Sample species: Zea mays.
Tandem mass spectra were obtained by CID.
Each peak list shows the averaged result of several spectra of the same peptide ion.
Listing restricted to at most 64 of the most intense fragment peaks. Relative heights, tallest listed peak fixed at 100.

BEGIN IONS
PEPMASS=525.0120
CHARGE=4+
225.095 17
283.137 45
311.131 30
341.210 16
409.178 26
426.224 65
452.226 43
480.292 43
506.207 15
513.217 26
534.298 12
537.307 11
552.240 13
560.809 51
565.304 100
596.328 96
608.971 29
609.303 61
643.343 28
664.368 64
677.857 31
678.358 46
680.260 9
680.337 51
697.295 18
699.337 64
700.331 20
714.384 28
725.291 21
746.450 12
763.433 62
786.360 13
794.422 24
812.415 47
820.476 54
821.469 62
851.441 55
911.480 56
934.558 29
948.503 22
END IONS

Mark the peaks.
y(4) = 480.292, y(5) +Y = 643.343, y(6) +A = 714.384, y(7) +H = 851.441, y(7)^2+ = 426.224, y(10)^2+ +GLV = 560.809, y(11)^2+ +A = 596.328, y(12)^2+ +Y = 677.857, b(2) +YF = 311.131, b(6)-H2O = 725.291, a(2) = 283.137, internal AGLV = 341.210, y(12)^2+ 13C = 678.358

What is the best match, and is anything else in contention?
YFMATEYAGLVHAYPHVK
Chance of being right: 99%
Other candidates: none close

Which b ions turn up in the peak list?
b2.